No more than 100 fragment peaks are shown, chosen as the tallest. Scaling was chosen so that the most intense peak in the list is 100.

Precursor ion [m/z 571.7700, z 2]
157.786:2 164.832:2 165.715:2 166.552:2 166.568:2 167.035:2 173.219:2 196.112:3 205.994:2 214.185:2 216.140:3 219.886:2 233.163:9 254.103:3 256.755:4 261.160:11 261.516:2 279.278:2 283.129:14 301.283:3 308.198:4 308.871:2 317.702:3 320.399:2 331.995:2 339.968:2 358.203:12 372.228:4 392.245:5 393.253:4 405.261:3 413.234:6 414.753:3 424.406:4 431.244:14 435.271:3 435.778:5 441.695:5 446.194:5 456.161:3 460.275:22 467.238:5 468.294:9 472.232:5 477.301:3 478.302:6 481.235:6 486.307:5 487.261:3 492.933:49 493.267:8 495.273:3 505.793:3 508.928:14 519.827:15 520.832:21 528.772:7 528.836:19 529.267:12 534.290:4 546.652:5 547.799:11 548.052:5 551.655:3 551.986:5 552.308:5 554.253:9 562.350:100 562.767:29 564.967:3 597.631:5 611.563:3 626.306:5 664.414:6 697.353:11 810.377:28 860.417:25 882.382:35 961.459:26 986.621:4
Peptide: FLPHMAYTY
Assignment confidence: 99%
Formula: C56H75N11O13S
Error: -1.1 ppm
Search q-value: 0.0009
Protein: Zinc finger E-box-binding homeobox 2 (ZEB2, O60315)
Taxon: Homo sapiens
Residues whose order the peaks leave open: F1-L2, P3-H4
Ion assignments:
233.16 → a2
261.16 → b2
283.13 → y2
441.70 → y7²⁺
446.19 → y3
472.23 → b8-H2O²⁺
481.24 → b8²⁺
495.27 → b4
562.77 → parent-H2O²⁺
626.31 → b5
697.35 → b6
860.42 → b7
882.38 → y7
961.46 → b8

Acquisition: Species: Homo sapiens. Experimental condition: material: peripheral blood mononuclear cells; clinical group: acute myeloid leukemia; extract: HLA-bound peptides (immunoprecipitation). The analysis was done without digesting the sample with a protease. Peptides were fragmented with CID.